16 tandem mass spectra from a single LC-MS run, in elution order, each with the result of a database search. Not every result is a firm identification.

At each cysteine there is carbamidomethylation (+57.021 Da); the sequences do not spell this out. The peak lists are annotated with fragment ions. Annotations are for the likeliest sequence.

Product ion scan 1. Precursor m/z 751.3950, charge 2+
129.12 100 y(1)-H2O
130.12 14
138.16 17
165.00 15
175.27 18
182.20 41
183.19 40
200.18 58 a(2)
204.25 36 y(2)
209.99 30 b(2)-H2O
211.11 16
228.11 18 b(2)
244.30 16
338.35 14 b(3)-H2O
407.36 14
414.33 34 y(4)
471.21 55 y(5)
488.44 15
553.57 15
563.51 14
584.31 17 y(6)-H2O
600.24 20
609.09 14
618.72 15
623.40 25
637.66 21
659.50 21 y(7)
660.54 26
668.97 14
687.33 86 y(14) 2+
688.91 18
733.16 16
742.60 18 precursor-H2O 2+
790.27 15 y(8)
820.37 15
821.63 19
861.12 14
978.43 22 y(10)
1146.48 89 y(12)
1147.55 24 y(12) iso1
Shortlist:
1) QVKPASTMGMGPLGK (0.99)
Elemental formula: C64H112N18O19S2
Bond coverage: 9 of 14

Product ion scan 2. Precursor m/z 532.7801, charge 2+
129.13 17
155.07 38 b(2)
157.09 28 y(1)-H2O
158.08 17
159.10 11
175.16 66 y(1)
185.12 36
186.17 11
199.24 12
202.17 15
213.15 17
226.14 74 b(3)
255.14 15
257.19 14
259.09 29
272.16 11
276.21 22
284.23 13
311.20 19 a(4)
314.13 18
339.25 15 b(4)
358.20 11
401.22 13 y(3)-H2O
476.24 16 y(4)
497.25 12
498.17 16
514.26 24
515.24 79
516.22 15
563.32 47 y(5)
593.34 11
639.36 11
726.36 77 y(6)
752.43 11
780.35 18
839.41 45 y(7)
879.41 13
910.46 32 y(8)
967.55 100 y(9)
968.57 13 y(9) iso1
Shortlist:
1) PGALYSGLMR (0.99)
Elemental formula: C47H77N13O13S
Bond coverage: 7 of 9

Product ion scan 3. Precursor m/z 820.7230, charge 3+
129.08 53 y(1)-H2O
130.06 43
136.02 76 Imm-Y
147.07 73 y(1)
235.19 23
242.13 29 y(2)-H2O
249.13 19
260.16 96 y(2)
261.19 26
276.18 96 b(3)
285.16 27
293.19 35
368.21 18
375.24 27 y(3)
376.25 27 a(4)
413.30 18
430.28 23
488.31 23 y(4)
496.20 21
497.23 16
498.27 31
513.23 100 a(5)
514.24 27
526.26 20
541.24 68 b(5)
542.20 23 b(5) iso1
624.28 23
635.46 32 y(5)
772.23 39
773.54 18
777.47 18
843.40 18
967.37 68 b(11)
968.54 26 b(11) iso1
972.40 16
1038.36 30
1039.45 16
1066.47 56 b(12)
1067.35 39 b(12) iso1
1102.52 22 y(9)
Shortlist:
1) SGMQHPGSAGGVYETTQHFIDIK (0.99)
Elemental formula: C107H162N30O35S
Bond coverage: 10 of 22

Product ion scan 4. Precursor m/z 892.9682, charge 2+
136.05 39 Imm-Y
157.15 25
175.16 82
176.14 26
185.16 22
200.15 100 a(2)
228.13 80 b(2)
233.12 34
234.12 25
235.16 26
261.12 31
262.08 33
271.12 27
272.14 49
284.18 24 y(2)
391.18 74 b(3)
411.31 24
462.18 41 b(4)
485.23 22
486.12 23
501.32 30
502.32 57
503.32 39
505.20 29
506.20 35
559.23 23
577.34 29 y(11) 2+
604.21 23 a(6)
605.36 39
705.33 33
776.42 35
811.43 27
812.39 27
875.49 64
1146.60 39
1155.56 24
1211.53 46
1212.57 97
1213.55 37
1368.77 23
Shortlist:
1) NIYAIGDVVAGPM[Oxidation]LAHK (0.45)

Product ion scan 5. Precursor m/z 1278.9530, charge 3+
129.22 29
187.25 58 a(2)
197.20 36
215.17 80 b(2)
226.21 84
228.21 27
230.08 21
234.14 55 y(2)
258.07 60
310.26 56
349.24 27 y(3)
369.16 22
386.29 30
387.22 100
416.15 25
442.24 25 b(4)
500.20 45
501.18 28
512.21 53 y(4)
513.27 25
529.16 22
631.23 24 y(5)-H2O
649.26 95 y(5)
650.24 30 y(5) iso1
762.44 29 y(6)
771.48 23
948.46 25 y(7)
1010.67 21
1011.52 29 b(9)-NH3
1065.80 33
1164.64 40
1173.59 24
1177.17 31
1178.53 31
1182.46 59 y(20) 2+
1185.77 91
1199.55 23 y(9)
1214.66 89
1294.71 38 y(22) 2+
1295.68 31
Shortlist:
1) LTINPCEISGCPKPTQIIAGDRPDNHWLHYDSK with an M+2 precursor (0.90)
Elemental formula: C167H258N48O52S2
Bond coverage: 11 of 32

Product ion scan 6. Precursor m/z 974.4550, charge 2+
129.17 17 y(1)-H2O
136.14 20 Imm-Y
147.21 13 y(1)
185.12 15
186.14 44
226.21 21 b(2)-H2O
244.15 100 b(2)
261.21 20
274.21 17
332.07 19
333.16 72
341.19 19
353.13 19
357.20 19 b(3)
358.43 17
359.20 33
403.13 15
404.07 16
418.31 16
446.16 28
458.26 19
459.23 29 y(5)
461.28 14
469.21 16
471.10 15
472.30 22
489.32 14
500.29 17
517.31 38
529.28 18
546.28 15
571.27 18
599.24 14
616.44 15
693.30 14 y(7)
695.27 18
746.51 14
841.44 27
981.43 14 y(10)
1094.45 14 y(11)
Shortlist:
1) QDLYM[Oxidation]WLSNSPHGPSAK with an M+1 precursor (0.90)
Elemental formula: C86H127N23O27S
Bond coverage: 7 of 16

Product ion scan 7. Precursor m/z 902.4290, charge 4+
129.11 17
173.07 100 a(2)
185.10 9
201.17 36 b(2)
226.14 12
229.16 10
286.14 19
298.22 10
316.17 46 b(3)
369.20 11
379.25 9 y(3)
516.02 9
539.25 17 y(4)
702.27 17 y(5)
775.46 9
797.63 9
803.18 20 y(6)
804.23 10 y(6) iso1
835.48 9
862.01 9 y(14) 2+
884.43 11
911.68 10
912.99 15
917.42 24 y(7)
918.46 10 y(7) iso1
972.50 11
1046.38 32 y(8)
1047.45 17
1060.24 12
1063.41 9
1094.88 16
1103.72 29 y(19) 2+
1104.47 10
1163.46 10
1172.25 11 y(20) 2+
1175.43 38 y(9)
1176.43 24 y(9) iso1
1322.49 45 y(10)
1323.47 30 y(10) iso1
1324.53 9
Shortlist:
1) TVDLGLTGNHGVVHPSLADSANKFEENTYCFGR with an M+1 precursor (0.80)

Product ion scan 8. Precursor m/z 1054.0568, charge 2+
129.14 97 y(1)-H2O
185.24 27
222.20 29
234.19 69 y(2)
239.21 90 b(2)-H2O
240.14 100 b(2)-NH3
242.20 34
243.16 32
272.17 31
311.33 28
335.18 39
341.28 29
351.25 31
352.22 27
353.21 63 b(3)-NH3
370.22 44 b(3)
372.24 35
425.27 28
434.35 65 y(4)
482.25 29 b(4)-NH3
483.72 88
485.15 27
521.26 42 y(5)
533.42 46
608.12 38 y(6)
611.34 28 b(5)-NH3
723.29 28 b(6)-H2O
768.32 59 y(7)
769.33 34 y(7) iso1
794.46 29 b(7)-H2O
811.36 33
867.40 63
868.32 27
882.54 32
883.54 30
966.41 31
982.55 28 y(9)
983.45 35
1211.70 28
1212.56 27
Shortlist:
1) QKLEELAALQTLCSSSISK with an M+1 precursor (0.90)
Elemental formula: C89H156N24O32S
Bond coverage: 7 of 18

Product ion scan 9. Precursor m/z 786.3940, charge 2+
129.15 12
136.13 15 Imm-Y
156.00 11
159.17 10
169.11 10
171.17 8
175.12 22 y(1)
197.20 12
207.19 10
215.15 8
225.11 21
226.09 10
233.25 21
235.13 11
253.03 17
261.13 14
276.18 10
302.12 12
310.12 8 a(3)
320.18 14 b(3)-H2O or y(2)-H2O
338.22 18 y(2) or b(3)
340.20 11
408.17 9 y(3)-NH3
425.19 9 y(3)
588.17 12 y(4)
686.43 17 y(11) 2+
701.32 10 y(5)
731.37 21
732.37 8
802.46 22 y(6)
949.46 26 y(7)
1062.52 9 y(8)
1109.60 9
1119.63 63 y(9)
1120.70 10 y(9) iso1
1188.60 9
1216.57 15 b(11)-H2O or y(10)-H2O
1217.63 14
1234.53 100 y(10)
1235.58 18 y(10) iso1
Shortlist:
1) LSHN[Deamidated]GIFTLYSYR (0.98)
Elemental formula: C73H106N18O21
Bond coverage: 10 of 12

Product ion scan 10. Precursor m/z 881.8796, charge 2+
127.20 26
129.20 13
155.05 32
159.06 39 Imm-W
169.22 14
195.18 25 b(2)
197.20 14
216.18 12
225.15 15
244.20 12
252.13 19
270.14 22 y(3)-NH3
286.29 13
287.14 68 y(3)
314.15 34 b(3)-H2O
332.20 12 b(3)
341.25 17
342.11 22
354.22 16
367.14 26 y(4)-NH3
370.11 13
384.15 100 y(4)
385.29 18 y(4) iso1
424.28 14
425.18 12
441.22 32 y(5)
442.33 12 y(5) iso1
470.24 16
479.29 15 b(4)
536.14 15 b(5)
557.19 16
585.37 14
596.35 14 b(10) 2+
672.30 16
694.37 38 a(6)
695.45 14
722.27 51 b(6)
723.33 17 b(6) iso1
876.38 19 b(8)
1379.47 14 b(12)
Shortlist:
1) HGHFGWPGWEMGPPGN (0.99)
Elemental formula: C82H103N23O20S
Bond coverage: 10 of 15

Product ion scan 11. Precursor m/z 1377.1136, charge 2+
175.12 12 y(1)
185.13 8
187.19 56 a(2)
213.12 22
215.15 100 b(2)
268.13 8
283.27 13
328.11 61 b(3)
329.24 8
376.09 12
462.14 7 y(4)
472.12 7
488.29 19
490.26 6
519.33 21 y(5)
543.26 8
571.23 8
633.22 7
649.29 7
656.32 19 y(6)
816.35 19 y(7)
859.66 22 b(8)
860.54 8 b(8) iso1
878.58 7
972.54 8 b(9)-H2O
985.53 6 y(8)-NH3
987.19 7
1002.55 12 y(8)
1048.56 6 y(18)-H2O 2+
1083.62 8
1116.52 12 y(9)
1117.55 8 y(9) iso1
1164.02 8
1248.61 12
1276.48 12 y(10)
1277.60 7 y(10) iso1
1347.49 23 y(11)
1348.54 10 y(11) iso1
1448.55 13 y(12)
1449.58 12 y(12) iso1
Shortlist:
1) DVLVPDYGMSNLTACNWCHGTSVR with an M+1 precursor (0.98)
Elemental formula: C116H178N34O38S3
Bond coverage: 13 of 23

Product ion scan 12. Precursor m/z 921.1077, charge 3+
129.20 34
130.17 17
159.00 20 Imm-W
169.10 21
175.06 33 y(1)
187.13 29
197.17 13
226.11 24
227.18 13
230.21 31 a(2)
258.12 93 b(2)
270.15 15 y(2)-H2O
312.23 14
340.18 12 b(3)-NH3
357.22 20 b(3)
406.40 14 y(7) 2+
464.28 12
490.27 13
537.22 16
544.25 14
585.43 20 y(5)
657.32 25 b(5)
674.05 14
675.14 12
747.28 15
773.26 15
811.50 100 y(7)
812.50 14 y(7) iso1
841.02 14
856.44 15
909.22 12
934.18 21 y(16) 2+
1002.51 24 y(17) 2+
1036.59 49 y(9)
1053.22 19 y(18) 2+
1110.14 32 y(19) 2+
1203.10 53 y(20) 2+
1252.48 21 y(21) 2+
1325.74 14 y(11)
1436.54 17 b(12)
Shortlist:
1) AWVWNTHADFADECPKPELLAIR and a sodium ion in place of a proton (+21.982 Da), position not fixed by the fragments (0.90)

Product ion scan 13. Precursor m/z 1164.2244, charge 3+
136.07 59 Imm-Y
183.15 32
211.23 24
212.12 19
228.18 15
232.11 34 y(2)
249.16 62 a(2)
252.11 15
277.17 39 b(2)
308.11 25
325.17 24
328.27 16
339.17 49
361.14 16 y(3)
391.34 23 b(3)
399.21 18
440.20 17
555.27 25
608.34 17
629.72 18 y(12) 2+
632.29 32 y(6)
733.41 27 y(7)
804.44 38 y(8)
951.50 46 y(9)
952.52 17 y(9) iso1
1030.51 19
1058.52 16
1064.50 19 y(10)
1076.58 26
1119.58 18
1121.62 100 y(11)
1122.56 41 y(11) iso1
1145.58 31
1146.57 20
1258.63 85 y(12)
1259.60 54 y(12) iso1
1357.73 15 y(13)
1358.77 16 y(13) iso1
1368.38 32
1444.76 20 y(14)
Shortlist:
1) YLNPLQTDAAENNVCDINSVHGLFATGTIEGR with an M+1 precursor (0.80)

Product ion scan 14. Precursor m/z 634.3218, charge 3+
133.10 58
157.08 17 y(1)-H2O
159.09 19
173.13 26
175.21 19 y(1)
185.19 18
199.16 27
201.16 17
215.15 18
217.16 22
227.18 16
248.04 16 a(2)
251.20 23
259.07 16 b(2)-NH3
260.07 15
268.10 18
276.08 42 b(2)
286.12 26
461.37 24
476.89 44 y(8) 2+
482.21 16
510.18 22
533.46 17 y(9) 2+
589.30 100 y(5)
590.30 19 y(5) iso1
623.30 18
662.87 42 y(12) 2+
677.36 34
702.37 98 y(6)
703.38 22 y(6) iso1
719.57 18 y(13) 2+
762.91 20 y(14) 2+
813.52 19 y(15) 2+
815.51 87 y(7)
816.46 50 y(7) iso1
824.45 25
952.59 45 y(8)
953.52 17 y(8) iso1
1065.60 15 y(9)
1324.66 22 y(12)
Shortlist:
1) N[Deamidated]CTSISGDLHILPVAFR (0.90)
Elemental formula: C83H133N23O26S
Bond coverage: 10 of 16

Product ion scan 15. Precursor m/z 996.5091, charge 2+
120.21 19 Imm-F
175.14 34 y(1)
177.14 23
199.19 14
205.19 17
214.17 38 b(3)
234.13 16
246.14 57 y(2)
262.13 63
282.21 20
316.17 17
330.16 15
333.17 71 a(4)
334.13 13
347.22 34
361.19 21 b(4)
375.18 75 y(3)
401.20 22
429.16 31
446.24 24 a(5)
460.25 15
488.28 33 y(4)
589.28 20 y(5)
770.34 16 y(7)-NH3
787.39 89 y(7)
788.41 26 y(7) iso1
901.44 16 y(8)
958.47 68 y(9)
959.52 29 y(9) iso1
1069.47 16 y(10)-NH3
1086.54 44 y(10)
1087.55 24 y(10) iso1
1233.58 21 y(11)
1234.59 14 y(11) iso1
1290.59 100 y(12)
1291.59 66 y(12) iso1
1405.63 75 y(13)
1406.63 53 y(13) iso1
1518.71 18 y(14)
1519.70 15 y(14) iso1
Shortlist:
1) VGGFLLDGFQGNPTTLEAR (0.99)
Elemental formula: C89H138N24O28
Bond coverage: 15 of 18

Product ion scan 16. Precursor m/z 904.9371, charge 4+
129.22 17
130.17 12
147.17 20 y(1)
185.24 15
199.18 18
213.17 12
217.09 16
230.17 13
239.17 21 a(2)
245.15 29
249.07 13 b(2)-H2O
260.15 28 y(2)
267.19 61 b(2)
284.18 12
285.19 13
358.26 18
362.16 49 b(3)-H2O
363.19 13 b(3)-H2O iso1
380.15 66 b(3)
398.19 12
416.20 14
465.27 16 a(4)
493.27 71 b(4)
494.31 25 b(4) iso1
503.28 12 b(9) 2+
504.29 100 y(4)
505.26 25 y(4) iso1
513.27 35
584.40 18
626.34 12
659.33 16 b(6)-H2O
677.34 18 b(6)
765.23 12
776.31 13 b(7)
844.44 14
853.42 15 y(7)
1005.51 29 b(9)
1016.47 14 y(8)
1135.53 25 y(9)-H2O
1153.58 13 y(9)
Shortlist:
1) HELLPSVNDITAVGPAHFYATN[Deamidated]DHYFSDPFLK (0.65)

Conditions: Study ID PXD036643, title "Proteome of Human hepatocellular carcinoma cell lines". The biological material was derived from Homo sapiens. Experimental condition: run type: fraction series; strain: HCCLM3; material: cultured cells; health: hepatocellular carcinoma; medium: DMEM with 10% fetal bovine serum; extract: whole-cell lysate tryptic peptides, high-pH reversed-phase fractionated; fraction: 6. Protease for the digest: trypsin. Instrument used: Q Exactive HF. Fragmentation used: HCD. Fragment m/z values are accurate only to about 0.5.